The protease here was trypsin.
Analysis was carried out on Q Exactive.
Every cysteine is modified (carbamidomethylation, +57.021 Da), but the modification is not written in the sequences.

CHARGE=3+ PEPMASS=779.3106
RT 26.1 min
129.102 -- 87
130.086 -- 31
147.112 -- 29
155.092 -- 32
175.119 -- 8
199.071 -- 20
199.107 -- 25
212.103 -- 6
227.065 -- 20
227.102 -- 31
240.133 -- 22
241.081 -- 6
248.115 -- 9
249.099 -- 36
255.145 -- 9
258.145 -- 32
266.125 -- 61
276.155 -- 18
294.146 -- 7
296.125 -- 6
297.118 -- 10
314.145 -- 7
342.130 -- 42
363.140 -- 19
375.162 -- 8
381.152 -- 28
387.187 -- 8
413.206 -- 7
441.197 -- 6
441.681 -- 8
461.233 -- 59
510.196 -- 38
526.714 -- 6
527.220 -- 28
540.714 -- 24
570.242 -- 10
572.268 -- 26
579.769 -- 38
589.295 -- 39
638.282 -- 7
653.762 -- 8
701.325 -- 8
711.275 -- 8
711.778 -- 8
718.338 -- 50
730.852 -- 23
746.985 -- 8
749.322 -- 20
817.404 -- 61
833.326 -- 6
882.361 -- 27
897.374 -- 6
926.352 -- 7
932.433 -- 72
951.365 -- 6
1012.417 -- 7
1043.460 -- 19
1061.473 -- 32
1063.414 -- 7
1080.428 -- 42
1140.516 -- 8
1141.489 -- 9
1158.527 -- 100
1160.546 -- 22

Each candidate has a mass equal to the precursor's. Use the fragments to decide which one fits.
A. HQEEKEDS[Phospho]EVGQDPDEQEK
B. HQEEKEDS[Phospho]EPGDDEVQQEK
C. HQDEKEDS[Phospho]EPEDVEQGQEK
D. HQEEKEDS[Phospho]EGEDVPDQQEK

Choose C, HQDEKEDS[Phospho]EPEDVEQGQEK. b and y ions matched in the spectrum: 3 for A, 3 for B, 16 for C and 3 for D.

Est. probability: 99%
Interpreted peaks: 147.112 -> y1, 276.155 -> y2, 461.233 -> y4, 589.295 -> y5, 718.338 -> y6, 817.404 -> y7, 932.433 -> y8, 1061.473 -> y9, 1158.527 -> y10, 579.769 -> y10++, 266.125 -> b2, 381.152 -> b3, 510.196 -> b4, 638.282 -> b5, 882.361 -> b7, 441.681 -> b7++, 129.102 -> y1-H2O, 130.086 -> y1-NH3, 258.145 -> y2-H2O, 387.187 -> y3-NH3, 572.268 -> y5-NH3, 1043.460 -> y9-H2O, 1140.516 -> y10-H2O, 1141.489 -> y10-NH3, 248.115 -> b2-H2O, 249.099 -> b2-NH3, 363.140 -> b3-H2O, 749.322 -> b6-H2O, 375.162 -> b6-H2O++, 1080.428 -> b9-H3PO4, 540.714 -> b9-H3PO4++, 653.762 -> b11-H3PO4++, 711.275 -> b12-H3PO4++, 199.107 -> int EP-CO, 227.102 -> int EP, 314.145 -> int QGQ, 342.130 -> int PED, 441.197 -> int PEDV, 570.242 -> int PEDVE, 711.778 -> b12-H3PO4++ isotope